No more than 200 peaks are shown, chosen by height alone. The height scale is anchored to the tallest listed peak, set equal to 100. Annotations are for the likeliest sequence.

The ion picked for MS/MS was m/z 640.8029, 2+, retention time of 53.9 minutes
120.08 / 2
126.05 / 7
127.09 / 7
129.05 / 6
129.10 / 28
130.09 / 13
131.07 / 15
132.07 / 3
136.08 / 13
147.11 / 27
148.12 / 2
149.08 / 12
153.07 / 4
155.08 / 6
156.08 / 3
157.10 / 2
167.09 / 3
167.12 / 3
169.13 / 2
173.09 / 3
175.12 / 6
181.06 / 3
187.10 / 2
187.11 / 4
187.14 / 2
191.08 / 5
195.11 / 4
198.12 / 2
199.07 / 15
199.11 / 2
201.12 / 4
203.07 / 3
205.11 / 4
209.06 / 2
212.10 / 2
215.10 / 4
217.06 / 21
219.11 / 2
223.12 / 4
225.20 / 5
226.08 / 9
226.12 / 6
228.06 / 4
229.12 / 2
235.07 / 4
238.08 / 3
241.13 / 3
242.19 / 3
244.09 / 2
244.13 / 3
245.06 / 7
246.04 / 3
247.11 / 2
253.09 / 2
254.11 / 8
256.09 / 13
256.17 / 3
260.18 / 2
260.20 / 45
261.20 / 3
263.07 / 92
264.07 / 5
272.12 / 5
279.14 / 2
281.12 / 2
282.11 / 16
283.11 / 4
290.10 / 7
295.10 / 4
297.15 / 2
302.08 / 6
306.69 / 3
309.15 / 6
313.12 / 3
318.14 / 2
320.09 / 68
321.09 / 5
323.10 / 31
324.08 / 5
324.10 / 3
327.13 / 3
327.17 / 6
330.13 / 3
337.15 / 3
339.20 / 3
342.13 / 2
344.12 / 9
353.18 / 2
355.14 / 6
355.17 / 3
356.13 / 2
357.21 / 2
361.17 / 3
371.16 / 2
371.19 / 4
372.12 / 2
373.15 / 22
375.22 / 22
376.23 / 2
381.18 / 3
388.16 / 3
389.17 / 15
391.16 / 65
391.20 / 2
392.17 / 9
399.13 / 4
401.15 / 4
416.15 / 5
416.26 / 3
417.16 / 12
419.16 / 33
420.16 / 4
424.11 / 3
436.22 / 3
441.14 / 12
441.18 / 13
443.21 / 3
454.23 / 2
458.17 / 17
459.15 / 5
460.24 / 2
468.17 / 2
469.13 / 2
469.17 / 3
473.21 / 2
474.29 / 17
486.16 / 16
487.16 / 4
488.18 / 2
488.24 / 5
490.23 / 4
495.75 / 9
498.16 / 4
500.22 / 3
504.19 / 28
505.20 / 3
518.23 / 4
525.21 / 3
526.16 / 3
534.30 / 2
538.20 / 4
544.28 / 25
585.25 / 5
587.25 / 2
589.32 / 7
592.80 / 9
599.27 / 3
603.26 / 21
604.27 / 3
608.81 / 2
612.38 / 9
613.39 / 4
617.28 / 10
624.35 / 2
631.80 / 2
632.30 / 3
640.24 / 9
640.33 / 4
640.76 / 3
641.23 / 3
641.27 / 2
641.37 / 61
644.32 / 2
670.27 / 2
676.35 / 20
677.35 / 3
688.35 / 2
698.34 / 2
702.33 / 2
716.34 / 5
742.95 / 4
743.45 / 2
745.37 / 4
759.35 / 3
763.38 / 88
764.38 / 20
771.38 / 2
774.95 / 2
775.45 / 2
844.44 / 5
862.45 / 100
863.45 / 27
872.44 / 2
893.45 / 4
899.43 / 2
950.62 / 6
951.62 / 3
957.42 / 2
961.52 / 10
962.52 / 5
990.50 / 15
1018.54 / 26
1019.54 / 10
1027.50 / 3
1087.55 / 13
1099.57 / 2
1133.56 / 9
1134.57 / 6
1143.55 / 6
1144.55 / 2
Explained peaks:
| m/z | ion |
|---|---|
| 129.10 | y1-H2O |
| 130.09 | y1-NH3 |
| 147.11 | y1 |
| 148.12 | y1 iso1 |
| 157.10 | GV internal |
| 187.11 | VS internal |
| 199.07 | b2-CH4SO |
| 201.12 | DI-CO internal |
| 203.07 | SD internal |
| 215.10 | DV internal |
| 229.12 | DI internal |
| 235.07 | a2 |
| 242.19 | y2-H2O |
| 245.06 | b2-H2O |
| 256.09 | b3-CH4SO |
| 256.17 | GVV internal |
| 260.20 | y2 |
| 261.20 | y2 iso1 |
| 263.07 | b2 |
| 264.07 | b2 iso1 |
| 272.12 | DGV internal |
| 290.10 | SSD internal |
| 302.08 | b3-H2O |
| 320.09 | b3 |
| 321.09 | b3 iso1 |
| 330.13 | DVD internal |
| 357.21 | y3-H2O |
| 371.19 | DGVV internal |
| 375.22 | y3 |
| 376.23 | y3 iso1 |
| 389.17 | VSSD internal |
| 391.16 | a4 |
| 392.17 | a4 iso1 |
| 401.15 | b4-H2O |
| 417.16 | SDVD internal |
| 419.16 | b4 |
| 420.16 | b4 iso1 |
| 443.21 | DVDI internal |
| 454.23 | b5-CH4SO |
| 474.29 | y4 |
| 490.23 | a5 |
| 500.22 | b5-H2O |
| 518.23 | b5 |
| 587.25 | b6-H2O |
| 589.32 | y5 |
| 608.81 | precursor-CH4SO++ |
| 631.80 | precursor-H2O++ |
| 632.30 | precursor-H2O++ iso1 |
| 676.35 | y6 |
| 677.35 | y6 iso1 |
| 745.37 | y7-H2O |
| 763.38 | y7 |
| 764.38 | y7 iso1 |
| 844.44 | y8-H2O |
| 862.45 | y8 |
| 863.45 | y8 iso1 |
| 957.42 | b10-CH4SO |
| 961.52 | y9 |
| 962.52 | y9 iso1 |
| 1018.54 | y10 |
| 1019.54 | y10 iso1 |
| 1133.56 | y11 |
| 1134.57 | y11 iso1 |
Top hit: M[Oxidation]DGVVSSDVDIK (confidence 99%)
Mods: oxidation on M1; Formula: C52H89N13O22S; Theoretical neutral mass: 1279.5966 Da; Precursor mass error: -4.2 ppm; Explained intensity: 54%; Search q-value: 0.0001; Precursor neutral mass: 1279.591 Da; Order not shown by the fragments: none

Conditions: Organism: Marchantia polymorpha. Protease for the digest: trypsin. The instrument was Orbitrap Exploris 480, and the fragmentation method was HCD.